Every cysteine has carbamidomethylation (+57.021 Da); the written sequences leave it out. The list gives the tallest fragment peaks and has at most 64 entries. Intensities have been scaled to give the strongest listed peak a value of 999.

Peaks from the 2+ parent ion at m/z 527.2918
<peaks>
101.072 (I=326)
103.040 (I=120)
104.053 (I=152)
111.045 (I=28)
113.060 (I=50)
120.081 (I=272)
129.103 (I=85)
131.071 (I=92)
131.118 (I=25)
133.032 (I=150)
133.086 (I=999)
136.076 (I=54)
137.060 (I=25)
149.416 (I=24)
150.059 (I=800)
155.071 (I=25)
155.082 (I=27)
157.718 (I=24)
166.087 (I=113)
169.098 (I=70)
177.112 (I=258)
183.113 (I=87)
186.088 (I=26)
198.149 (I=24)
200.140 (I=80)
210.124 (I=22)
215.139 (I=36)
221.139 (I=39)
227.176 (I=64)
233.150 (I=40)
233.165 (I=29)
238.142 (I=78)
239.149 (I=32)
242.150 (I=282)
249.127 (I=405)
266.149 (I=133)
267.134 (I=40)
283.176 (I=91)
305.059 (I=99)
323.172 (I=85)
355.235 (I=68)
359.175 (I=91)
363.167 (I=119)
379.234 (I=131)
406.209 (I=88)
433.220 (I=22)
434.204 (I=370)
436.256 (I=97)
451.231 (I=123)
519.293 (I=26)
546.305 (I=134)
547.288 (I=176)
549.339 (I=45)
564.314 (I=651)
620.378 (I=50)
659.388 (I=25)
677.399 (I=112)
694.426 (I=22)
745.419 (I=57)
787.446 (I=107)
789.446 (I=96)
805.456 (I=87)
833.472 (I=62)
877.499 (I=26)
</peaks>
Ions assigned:
150.059	y1 +M
249.127	y2 +V
186.088	b2 +QG
451.231	b5 +PPA
564.314	b6 +L
677.399	b7 +L
805.456	b8 +Q
359.175	y3-H2O
363.167	b4-NH3
433.220	b5-H2O
434.204	b5-NH3
546.305	b6-H2O
547.288	b6-NH3
659.388	b7-H2O
787.446	b8-H2O
101.072	a1
155.082	int GP
169.098	int PA
227.176	int LL
242.150	int LQ
266.149	int PPA
323.172	int GPPA
355.235	int LLQ
379.234	int PPAL
620.378	int PPALLQ
104.053	M immonium
Ranked matches:
* QGPPALLQVM 99%
Elemental formula: C47H80N12O13S
Calculated mass: 1052.5689 Da
Bonds covered: 6 of 9
Source protein: TATA box-binding protein-associated factor RNA polymerase I subunit C (Taf1c, Q6PDZ2)
Location: 299-308
Protein's organism: Mus musculus
Neutral mass: 1052.569 Da
Peptide ends: one end was not made by the enzyme
Residues whose order the peaks leave open: Q1-G2, P3-A5

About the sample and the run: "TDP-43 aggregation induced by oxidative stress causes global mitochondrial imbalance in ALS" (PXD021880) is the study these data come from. The origin of the sample is Mus musculus. Enzymatic digestion was performed using trypsin. Instrument used: Q Exactive HF. The software merged each recognised isotope cluster into one peak at charge 1.